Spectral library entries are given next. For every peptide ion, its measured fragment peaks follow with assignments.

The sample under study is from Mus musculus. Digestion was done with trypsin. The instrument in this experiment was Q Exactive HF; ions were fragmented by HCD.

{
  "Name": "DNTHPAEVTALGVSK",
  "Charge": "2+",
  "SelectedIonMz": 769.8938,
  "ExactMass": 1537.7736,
  "mz": [104.053, 110.072, 129.102, 130.086, 136.076, 147.113, 157.133, 161.092, 185.129, 212.103, 216.135, 217.454, 217.481, 230.078, 234.144, 235.143, 239.113, 301.336, 310.114, 314.171, 342.096, 370.090, 390.234, 422.175, 423.159, 427.672, 440.188, 450.173, 451.154, 468.183, 494.204, 494.706, 495.205, 496.147, 498.153, 503.317, 516.714, 530.725, 552.723, 565.710, 566.213, 566.715, 567.192, 587.726, 588.238, 594.209, 595.826, 602.204, 604.833, 606.212, 609.729, 610.233, 613.720, 614.223, 614.724, 623.223, 623.730, 624.227, 636.741, 645.746, 658.738, 665.754, 672.259, 675.402, 676.247, 679.267, 680.755, 688.280, 689.250, 689.745, 694.263, 695.251, 715.757, 716.778, 720.889, 723.789, 724.763, 725.268, 734.403, 751.288, 754.387, 760.895, 761.380, 773.467, 798.450, 799.426, 864.391, 892.392, 974.546, 1021.464, 1036.465, 1041.423, 1071.604, 1108.491, 1149.547, 1169.477, 1191.528, 1206.565, 1211.503, 1305.637],
  "intensity": [10, 67, 20, 9, 13, 16, 15, 9, 22, 7, 7, 37, 22, 7, 32, 8, 7, 14, 7, 7, 9, 24, 17, 11, 7, 6, 32, 13, 7, 37, 9, 10, 13, 16, 18, 9, 8, 6, 6, 9, 18, 19, 17, 6, 10, 6, 8, 8, 16, 6, 6, 10, 6, 11, 27, 20, 44, 74, 9, 9, 7, 7, 8, 10, 6, 12, 8, 14, 9, 14, 7, 6, 6, 14, 23, 9, 6, 14, 16, 7, 6, 8, 12, 6, 32, 8, 8, 6, 7, 7, 8, 15, 100, 7, 9, 6, 6, 14, 12, 6],
  "ann": ["", "imm H", "y1-H2O", "y1-NH3", "", "y1", "", "", "", "", "y2-H2O", "", "", "b2", "y2", "", "", "", "", "", "", "", "y4", "", "", "", "a4", "b4-H2O", "b4-NH3", "b4", "", "", "", "", "", "y5", "", "", "", "", "", "", "", "", "", "", "y12-H2O^2+", "", "y12^2+", "", "", "", "", "", "", "", "", "", "", "", "", "", "", "y7", "", "", "", "", "", "", "", "", "", "", "", "", "", "", "", "", "", "p-H2O^2+", "p-NH3^2+", "", "", "", "b8", "", "y10", "", "b10", "", "y11", "", "b11", "", "", "b12", "", "b13"]
}
Assignment confidence: 99%

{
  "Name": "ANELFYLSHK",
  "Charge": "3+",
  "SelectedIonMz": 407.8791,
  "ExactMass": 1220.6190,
  "mz": [101.071, 102.055, 110.072, 119.049, 120.081, 128.107, 129.102, 130.086, 136.076, 141.066, 147.113, 156.077, 158.093, 159.112, 169.061, 173.128, 175.119, 183.113, 186.087, 187.108, 187.144, 197.129, 199.072, 200.139, 201.123, 204.134, 215.139, 216.098, 225.098, 226.082, 228.135, 229.119, 233.129, 233.165, 243.108, 243.134, 244.093, 247.108, 249.159, 253.166, 260.196, 261.159, 266.160, 270.108, 274.187, 283.143, 284.172, 290.117, 294.146, 298.103, 299.139, 301.298, 301.342, 311.139, 312.155, 315.130, 324.180, 338.182, 340.150, 341.217, 350.217, 353.193, 357.175, 365.180, 370.246, 371.203, 382.729, 383.191, 387.271, 392.181, 397.710, 406.194, 409.737, 411.188, 428.213, 430.269, 430.771, 434.205, 454.269, 464.780, 465.273, 473.784, 484.288, 488.308, 500.356, 509.771, 523.774, 546.783, 547.312, 561.341, 568.346, 597.375, 614.397, 629.340, 647.350, 651.374, 713.467, 776.411, 794.418, 907.499],
  "intensity": [6, 6, 14, 3, 100, 3, 24, 14, 84, 15, 22, 4, 3, 6, 11, 89, 8, 3, 14, 3, 3, 8, 3, 7, 19, 6, 16, 7, 21, 4, 4, 4, 4, 7, 3, 5, 14, 3, 3, 4, 6, 4, 8, 3, 5, 9, 16, 26, 3, 5, 5, 3, 7, 4, 7, 9, 5, 5, 5, 5, 3, 5, 6, 7, 3, 30, 3, 10, 10, 3, 6, 3, 12, 5, 3, 3, 3, 3, 3, 4, 12, 31, 28, 4, 11, 3, 4, 3, 4, 12, 3, 7, 85, 4, 31, 6, 3, 3, 21, 6],
  "ann": ["", "imm E", "imm H", "", "imm F", "", "y1-H2O", "y1-NH3", "imm Y", "", "y1", "", "a2", "", "b2-NH3", "", "", "", "b2", "", "", "", "", "", "", "", "", "", "", "", "", "", "", "", "", "", "", "", "", "", "", "", "y2-H2O", "", "", "", "y2", "", "", "b3-NH3", "", "", "", "", "", "b3", "y5^2+", "int. LSH", "", "", "", "y3-H2O", "int. NEL", "", "", "y3", "", "", "", "", "y6^2+", "", "", "b4-NH3", "b4", "", "", "", "", "", "", "", "y4", "", "", "y8-H2O^2+", "", "", "", "", "", "", "", "y5-H2O", "y5", "", "", "y6-H2O", "y6", "y7"]
}
Assignment confidence: 99%

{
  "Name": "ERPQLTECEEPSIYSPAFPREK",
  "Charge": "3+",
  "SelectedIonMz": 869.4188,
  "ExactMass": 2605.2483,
  "mz": [101.071, 102.056, 110.072, 120.081, 129.102, 136.075, 147.113, 167.081, 173.129, 174.087, 185.092, 202.082, 204.088, 258.145, 270.181, 274.093, 276.156, 280.166, 286.151, 297.156, 298.178, 301.308, 315.166, 386.185, 392.196, 422.737, 466.253, 489.281, 496.218, 529.309, 539.264, 546.794, 547.790, 548.280, 555.306, 563.268, 608.269, 609.295, 610.302, 610.822, 611.320, 619.336, 624.349, 634.301, 666.342, 674.851, 676.376, 691.303, 696.366, 725.392, 734.383, 735.421, 739.880, 747.417, 747.857, 748.389, 748.886, 771.364, 773.375, 804.928, 806.411, 813.416, 821.430, 844.467, 848.511, 854.445, 860.400, 860.936, 861.420, 861.963, 863.775, 884.448, 931.500, 957.448, 977.548, 987.041, 989.436, 997.534, 1022.563, 1068.027, 1082.565, 1086.486, 1092.576, 1094.564, 1102.527, 1110.617, 1165.628, 1187.544, 1207.639, 1208.652, 1215.530, 1220.640, 1257.680, 1294.681, 1303.601, 1381.589, 1382.612, 1391.736, 1399.614, 1512.703],
  "intensity": [8, 17, 12, 9, 19, 27, 22, 15, 9, 16, 20, 26, 10, 23, 8, 8, 31, 12, 10, 12, 8, 15, 20, 10, 16, 34, 17, 8, 9, 30, 14, 16, 13, 9, 16, 12, 14, 9, 18, 19, 20, 15, 8, 21, 10, 58, 15, 14, 26, 10, 12, 10, 8, 9, 8, 49, 49, 34, 17, 27, 8, 10, 11, 100, 10, 14, 37, 13, 25, 16, 16, 36, 69, 10, 14, 8, 34, 33, 8, 17, 25, 26, 33, 79, 17, 19, 16, 10, 8, 8, 72, 11, 19, 10, 64, 15, 10, 18, 14, 13],
  "ann": ["imm Q", "a1", "", "imm F", "y1-H2O", "imm Y", "y1", "int. PS-H2O", "", "", "int. PS", "", "", "y2-H2O", "", "", "y2", "int. PSI-H2O", "b2", "", "int. PSI", "", "", "", "", "y7^2+", "y8^2+", "", "", "y4", "y9-NH3^2+", "", "y9^2+", "", "", "", "b10^2+", "", "", "", "", "", "b5", "", "", "", "y5", "b12-H2O^2+", "y12^2+", "b6", "", "", "", "y6", "b13-H2O^2+", "", "", "", "", "", "", "", "", "y7", "", "b7", "", "", "", "", "", "", "y8", "b8", "", "", "", "", "", "", "", "b9", "", "y9", "", "", "", "a10", "y10", "y10 M+1", "b10", "", "", "y11", "", "b12-H2O", "", "y12", "b12", "b13"]
}
Assignment confidence: 90%